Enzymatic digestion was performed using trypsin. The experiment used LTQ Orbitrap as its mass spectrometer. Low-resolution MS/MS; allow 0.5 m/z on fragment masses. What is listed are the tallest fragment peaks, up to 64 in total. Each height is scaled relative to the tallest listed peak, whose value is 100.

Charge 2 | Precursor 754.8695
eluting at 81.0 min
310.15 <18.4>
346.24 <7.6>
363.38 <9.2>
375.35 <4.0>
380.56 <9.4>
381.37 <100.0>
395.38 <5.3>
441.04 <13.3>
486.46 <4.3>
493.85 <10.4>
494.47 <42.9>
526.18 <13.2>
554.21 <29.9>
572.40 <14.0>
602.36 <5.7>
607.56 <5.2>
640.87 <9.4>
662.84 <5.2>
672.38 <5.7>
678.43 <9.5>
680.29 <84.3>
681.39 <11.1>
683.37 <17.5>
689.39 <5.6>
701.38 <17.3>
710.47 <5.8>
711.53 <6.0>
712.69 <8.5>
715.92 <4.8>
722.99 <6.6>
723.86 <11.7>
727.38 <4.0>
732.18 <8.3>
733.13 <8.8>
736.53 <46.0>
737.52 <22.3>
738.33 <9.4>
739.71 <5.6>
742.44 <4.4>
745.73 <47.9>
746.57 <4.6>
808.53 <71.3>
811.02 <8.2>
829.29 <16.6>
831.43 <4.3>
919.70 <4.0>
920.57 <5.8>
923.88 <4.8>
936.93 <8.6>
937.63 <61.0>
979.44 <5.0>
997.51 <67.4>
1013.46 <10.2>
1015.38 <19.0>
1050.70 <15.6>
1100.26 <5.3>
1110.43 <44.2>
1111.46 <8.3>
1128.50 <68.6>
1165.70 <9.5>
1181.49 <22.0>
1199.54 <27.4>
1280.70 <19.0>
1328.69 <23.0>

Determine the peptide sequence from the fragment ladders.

Precursor m/z = 754.8695, charge = 2+, neutral mass = 1507.724 Da.

In the y series, reading runs from the C-terminus and begins at water plus a proton (19.018):
y2 310.15: +291.13 = a gap that may be C(+57.02) + M, or K/Q + Y (this step gives no order)
y3 381.37: +71.22 = A
y4 494.47: +113.10 = L/I
y5 680.29: +185.82 = W
y6 808.53: +128.24 = K/Q
y7 937.63: +129.10 = E
y8 1050.70: +113.07 = L/I
y9 1165.70: +115.00 = D
y10 1280.70: +115.00 = D
From the final y ion to the full peptide (MH+): 228.03 = a gap that may be D + L/I, or E + V, or M + P, or N + N (this step gives no order)

b series | from N-terminus | start H+ (1.007):
b 572.40: +571.39 = a gap (residues unknown)
b 701.38: +128.98 = E
b 829.29: +127.91 = K/Q
b 1015.38: +186.09 = W
b 1128.50: +113.12 = L/I
b 1199.54: +71.04 = A
b 1328.69: +129.15 = E
The gap from the last b ion to the whole peptide (MH+, less water) is 162.03, which corresponds to a gap (residues unknown)

Putting the steps together: <gap 228.03>DDLE(K/Q)WLAE<gap 162.03>. This is not a full sequence. L stands for leucine or isoleucine, which have the same mass.

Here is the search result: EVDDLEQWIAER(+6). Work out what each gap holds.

EV weighs 228.111, for the gap of 228.03.
R(+6) weighs 162.121, for the gap of 162.03.
Total: 1507.725 Da calculated, 1507.724 Da from the precursor.

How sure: 99%
Assignments: y2 at 310.15, y3-H2O at 363.38, y3 at 381.37, b4-H2O at 441.04, y4 at 494.47, y8^2+ at 526.18, b5-H2O at 554.21, b5 at 572.40, y10^2+ at 640.87, y5 at 680.29, y5 isotope at 681.39, b6-H2O at 683.37, b6 at 701.38, parent-H2O^2+ at 745.73, y6 at 808.53, b7 at 829.29, y7-H2O at 919.70, y7-NH3 at 920.57, y7 at 937.63, b8-H2O at 997.51, b8 at 1015.38, y8 at 1050.70, b9 at 1128.50, y9 at 1165.70, b10-H2O at 1181.49, b10 at 1199.54, y10 at 1280.70, b11 at 1328.69